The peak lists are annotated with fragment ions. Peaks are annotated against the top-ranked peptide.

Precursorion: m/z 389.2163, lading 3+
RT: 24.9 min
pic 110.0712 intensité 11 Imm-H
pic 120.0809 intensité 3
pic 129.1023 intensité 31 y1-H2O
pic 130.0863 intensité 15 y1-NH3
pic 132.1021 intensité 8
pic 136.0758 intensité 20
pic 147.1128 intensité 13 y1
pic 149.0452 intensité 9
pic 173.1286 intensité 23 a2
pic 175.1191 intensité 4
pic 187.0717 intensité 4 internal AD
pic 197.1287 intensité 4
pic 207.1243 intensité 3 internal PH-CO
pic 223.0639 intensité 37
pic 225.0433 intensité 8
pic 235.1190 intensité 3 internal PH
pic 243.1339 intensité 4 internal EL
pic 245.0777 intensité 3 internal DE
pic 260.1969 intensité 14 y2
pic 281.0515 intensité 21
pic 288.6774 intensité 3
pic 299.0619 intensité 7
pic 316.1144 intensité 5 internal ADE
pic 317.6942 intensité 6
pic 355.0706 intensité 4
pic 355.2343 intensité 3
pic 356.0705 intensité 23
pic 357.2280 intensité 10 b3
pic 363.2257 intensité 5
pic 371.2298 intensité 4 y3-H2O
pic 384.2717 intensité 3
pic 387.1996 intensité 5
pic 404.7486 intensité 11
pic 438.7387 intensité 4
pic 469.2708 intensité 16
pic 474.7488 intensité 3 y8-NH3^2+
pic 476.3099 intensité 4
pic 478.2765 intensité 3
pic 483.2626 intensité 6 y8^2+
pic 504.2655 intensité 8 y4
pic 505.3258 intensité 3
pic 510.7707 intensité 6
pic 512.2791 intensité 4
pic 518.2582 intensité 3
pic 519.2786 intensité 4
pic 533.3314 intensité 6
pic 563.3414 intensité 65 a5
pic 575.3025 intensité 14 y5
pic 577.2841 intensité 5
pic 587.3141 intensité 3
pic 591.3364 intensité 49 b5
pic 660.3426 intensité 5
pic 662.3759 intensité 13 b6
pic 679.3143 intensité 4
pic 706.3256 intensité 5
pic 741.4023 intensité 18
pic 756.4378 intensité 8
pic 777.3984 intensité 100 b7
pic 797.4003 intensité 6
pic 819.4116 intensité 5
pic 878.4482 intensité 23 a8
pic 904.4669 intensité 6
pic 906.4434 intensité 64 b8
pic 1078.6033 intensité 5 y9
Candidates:
* SLRPHADELK - 99%
Molecular formula: C50H84N16O16
Calculated monoisotopic mass: 1164.6251 Da
Precursor error: +1.7 ppm
Intensity explained: 62%
Cleavages seen: 8 of 9
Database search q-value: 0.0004
Protein match: Apolipoprotein A-IV (APOA4, P06727)
Protein's organism: Homo sapiens
Neutral mass: 1164.627 Da

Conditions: Biological source: Homo sapiens. The sample: material: primary tumor tissue (colon); clinical group: colorectal adenocarcinoma; extract: HLA class I peptides (W6/32 immunoprecipitation). There was no protease digestion in this experiment. Spectra from Orbitrap Ascend.